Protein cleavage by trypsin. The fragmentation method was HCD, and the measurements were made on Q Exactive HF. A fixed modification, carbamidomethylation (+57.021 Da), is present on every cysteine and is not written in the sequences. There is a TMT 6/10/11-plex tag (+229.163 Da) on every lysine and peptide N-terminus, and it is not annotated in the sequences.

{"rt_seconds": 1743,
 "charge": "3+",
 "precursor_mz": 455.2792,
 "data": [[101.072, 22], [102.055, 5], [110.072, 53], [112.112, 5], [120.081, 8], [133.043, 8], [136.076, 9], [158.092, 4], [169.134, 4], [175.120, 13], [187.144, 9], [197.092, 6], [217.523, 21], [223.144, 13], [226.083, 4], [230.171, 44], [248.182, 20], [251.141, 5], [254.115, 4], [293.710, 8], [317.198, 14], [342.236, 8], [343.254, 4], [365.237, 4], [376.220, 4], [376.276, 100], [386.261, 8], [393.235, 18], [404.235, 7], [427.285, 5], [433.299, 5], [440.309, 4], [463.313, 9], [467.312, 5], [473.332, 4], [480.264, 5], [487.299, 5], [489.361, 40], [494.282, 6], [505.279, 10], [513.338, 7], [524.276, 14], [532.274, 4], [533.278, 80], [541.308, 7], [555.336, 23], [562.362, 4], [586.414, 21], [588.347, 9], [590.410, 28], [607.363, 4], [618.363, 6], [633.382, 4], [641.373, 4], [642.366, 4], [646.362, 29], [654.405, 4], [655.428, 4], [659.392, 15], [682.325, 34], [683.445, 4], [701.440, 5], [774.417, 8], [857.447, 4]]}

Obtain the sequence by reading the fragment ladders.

The neutral mass of the precursor (m/z 455.2792, 3+) is 1362.816 Da.

Reading from the C-terminal end, the y series starts at water plus a proton (19.018):
y1 376.276: +357.258 = K(+229.16)
y2 489.361: +113.085 = L/I
y3 590.410: +101.049 = T
Gap from the last y ion to MH+: 773.41 = an open gap

b ladder (N-terminus first), start = proton (1.007):
b2 404.235: +403.228 = tentatively S + S, after taking off the terminal +229.16
b3 533.278: +129.043 = E
b4 646.362: +113.084 = L/I
b5 774.417: +128.055 = Q
From: last b ion; to: whole peptide (MH+ - H2O); difference: 571.40 = an open gap

The steps fix [gap 403.228]ELQTLK, where a mass stands for residues that they leave open. Read L as L or I.

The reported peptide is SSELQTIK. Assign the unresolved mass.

The gap of 403.228 is (+229.16)-SS, calculated 403.227.
Calculated mass 1362.812 Da; observed 1362.816 Da.

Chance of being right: 99%
Fragment ions: y1 +K 376.28; y2 +I 489.36; y3 +T 590.41; b2 +SS 404.24; b3 +E 533.28; b4 +L 646.36; b5 +Q 774.42; y4-17 701.44; a3 505.28; a4 618.36; Imm-Q 101.07; Imm-E 102.06; whole tag 230.17